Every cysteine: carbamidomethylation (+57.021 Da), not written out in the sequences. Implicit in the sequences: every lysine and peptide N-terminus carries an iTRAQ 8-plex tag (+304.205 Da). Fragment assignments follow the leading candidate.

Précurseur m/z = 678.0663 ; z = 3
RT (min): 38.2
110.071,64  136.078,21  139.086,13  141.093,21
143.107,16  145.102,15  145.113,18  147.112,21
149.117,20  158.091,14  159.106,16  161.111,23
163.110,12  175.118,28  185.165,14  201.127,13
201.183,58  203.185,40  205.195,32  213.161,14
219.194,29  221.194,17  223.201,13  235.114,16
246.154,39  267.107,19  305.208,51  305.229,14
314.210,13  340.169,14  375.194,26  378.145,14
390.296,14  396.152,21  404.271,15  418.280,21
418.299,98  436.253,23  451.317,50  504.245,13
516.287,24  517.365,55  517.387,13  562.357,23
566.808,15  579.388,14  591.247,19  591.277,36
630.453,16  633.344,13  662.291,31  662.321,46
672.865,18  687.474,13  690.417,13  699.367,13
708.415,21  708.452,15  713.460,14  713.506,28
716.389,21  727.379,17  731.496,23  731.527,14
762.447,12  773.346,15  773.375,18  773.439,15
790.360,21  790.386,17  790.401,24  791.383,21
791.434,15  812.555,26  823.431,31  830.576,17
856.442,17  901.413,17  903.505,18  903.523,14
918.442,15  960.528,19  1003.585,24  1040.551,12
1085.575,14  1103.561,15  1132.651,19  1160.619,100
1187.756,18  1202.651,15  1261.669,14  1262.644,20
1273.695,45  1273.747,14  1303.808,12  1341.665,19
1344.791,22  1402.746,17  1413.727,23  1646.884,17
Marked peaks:
  110.071 H immonium
  390.296 a1
  396.152 int(EEH)
  418.299 b1
  451.317 y1
  517.365 b2
  562.357 y2-17
  579.388 y2
  630.453 b3
  690.417 y3-18
  708.415 y3
  731.496 b4
  791.434 b11^2
  812.555 b5-18
  830.576 b5
  1103.561 y6
  1202.651 y7
  1402.746 y9
Match: IVITVVEEHEQK (confidence 0.99)
Chemical formula: C77[13C]14H154N22[15N]2O27; Precursor mass error: -2.7 ppm; Cleavages seen: 9 of 11; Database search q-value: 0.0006; Protein: Plectin (PYGM, A0ABI7VTX6); Species: Felis catus

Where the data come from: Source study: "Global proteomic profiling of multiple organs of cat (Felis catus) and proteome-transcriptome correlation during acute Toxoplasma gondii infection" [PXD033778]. organism=Felis catus. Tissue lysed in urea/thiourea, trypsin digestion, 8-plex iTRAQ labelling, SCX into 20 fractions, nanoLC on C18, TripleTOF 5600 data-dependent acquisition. Conditions of this sample: time: 7 days post-infection. Protease: trypsin. Acquisition instrument: TripleTOF 5600.